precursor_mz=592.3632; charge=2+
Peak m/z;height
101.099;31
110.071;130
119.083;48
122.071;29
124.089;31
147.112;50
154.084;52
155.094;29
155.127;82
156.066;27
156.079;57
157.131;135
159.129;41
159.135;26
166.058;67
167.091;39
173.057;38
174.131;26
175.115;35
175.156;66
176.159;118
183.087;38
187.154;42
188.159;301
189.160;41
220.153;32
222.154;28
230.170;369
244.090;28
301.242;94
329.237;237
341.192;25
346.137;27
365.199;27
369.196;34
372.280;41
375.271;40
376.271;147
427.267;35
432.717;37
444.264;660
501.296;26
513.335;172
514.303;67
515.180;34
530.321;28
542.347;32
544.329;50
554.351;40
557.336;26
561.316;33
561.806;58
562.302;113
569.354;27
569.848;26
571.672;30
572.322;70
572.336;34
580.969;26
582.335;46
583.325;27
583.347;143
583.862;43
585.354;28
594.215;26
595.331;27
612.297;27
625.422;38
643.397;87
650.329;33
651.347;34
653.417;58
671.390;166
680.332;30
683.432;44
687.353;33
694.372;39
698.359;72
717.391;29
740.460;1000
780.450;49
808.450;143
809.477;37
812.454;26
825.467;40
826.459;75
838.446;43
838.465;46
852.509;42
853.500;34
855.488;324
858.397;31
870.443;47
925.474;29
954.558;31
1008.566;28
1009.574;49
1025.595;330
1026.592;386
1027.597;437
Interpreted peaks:
* 376.271 = y1 +K(+229.16)
* 513.335 = y2 +H
* 683.432 = y4 +AV
* 740.460 = y5 +G
* 855.488 = y6 +N(+0.98)
* 329.237 = b1 +(+229.16)-V
* 444.264 = b2 +N(+0.98)
* 572.322 = b4 +GA
* 671.390 = b5 +V
* 808.450 = b6 +H
* 838.465 = y6-NH3
* 301.242 = a1
* 544.329 = a4
* 643.397 = a5
* 780.450 = a6
* 244.090 = internal N(+0.98)GA
* 110.071 = Imm-H
* 230.170 = cleaved tag
Candidates, best first: {"(+229.16)-VN(+0.98)GAVHK(+229.16)": 0.99}
Mods: a TMT 6/10/11-plex tag on the N-terminus, deamidation on N2 and a TMT 6/10/11-plex tag on K7
Monoisotopic mass: 1182.7127 Da
Share of listed intensity explained: 44%
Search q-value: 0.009
Order not fixed by the main ion series: none

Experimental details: The sample: organism: Haematococcus pluvialis; material: extracellular vesicles from culture medium; treatment: high light (350 µmol/m2/s) and sodium acetate (45 mM) stress; extract: exosome protein extraction kit, tryptic peptides; method: TMT labelling, HPLC fractionation, LC-MS/MS. Proteins were subjected to digestion with trypsin.